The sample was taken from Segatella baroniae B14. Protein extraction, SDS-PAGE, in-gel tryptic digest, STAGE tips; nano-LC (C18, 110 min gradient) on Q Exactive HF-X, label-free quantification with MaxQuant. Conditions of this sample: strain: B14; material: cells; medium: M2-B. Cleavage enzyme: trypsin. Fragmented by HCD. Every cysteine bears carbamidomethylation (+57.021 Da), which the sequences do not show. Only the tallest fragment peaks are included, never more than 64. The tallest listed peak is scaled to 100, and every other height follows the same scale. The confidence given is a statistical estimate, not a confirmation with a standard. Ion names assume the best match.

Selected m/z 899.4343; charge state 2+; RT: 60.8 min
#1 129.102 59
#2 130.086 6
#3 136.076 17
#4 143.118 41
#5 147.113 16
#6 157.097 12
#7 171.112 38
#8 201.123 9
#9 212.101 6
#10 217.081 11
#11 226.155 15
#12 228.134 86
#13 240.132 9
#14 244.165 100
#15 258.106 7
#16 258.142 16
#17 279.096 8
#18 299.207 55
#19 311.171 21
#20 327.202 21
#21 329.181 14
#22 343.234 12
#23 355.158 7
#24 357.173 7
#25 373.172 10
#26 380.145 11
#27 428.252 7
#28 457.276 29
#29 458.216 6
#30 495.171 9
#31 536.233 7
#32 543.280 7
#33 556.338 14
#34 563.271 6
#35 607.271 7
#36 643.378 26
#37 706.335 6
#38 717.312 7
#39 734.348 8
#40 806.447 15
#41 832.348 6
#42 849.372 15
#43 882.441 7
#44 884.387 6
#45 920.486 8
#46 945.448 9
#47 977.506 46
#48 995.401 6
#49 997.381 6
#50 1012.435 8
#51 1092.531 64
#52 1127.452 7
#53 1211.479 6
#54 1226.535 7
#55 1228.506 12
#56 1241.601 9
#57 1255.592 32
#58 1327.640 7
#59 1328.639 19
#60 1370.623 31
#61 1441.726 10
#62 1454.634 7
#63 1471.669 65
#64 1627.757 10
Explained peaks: none
Plausible peptides: not identified
Measured neutral mass: 1796.854 Da